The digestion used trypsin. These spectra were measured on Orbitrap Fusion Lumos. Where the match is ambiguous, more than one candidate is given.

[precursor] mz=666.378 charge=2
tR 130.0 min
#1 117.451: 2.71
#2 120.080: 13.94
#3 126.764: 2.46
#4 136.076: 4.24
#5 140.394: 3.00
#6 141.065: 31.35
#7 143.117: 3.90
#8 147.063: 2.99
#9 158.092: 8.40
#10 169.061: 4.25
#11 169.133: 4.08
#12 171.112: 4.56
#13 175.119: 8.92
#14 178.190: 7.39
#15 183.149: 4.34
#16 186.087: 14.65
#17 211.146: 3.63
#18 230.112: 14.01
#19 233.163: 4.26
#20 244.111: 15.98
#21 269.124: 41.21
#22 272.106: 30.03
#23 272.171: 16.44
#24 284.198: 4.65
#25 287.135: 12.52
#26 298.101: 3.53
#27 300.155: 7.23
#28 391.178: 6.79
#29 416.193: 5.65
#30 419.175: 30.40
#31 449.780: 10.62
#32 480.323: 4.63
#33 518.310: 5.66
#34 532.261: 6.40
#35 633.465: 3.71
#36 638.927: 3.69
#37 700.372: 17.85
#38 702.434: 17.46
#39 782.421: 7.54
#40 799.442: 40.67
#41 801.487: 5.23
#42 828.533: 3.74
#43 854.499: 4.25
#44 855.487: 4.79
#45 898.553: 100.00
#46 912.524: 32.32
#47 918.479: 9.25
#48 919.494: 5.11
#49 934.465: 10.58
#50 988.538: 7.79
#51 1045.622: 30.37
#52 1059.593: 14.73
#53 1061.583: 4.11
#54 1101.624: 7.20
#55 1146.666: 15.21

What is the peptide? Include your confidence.
NATFPVAIVMLR
Match probability: 99%

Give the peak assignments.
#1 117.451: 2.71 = n/a
#2 120.080: 13.94 = F immonium
#3 126.764: 2.46 = n/a
#4 136.076: 4.24 = n/a
#5 140.394: 3.00 = n/a
#6 141.065: 31.35 = n/a
#7 143.117: 3.90 = internal VA-CO
#8 147.063: 2.99 = n/a
#9 158.092: 8.40 = a2
#10 169.061: 4.25 = b2-NH3
#11 169.133: 4.08 = n/a
#12 171.112: 4.56 = internal VA
#13 175.119: 8.92 = y1
#14 178.190: 7.39 = n/a
#15 183.149: 4.34 = n/a
#16 186.087: 14.65 = b2
#17 211.146: 3.63 = n/a
#18 230.112: 14.01 = n/a
#19 233.163: 4.26 = n/a
#20 244.111: 15.98 = n/a
#21 269.124: 41.21 = b3-H2O
#22 272.106: 30.03 = n/a
#23 272.171: 16.44 = n/a
#24 284.198: 4.65 = internal VAI
#25 287.135: 12.52 = b3
#26 298.101: 3.53 = n/a
#27 300.155: 7.23 = n/a
#28 391.178: 6.79 = n/a
#29 416.193: 5.65 = b4-H2O
#30 419.175: 30.40 = n/a
#31 449.780: 10.62 = y8^2+
#32 480.323: 4.63 = n/a
#33 518.310: 5.66 = y4
#34 532.261: 6.40 = n/a
#35 633.465: 3.71 = n/a
#36 638.927: 3.69 = n/a
#37 700.372: 17.85 = n/a
#38 702.434: 17.46 = y6
#39 782.421: 7.54 = n/a
#40 799.442: 40.67 = n/a
#41 801.487: 5.23 = n/a
#42 828.533: 3.74 = n/a
#43 854.499: 4.25 = n/a
#44 855.487: 4.79 = n/a
#45 898.553: 100.00 = y8
#46 912.524: 32.32 = n/a
#47 918.479: 9.25 = n/a
#48 919.494: 5.11 = n/a
#49 934.465: 10.58 = n/a
#50 988.538: 7.79 = n/a
#51 1045.622: 30.37 = y9
#52 1059.593: 14.73 = n/a
#53 1061.583: 4.11 = n/a
#54 1101.624: 7.20 = n/a
#55 1146.666: 15.21 = y10

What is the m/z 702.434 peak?
The peak at m/z 702.434 belongs to y6, i.e. the last 6 residues (AIVMLR), charge 1+.

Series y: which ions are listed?
y1, y4, y6, y8, y9 and y10.

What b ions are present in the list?
b2 and b3.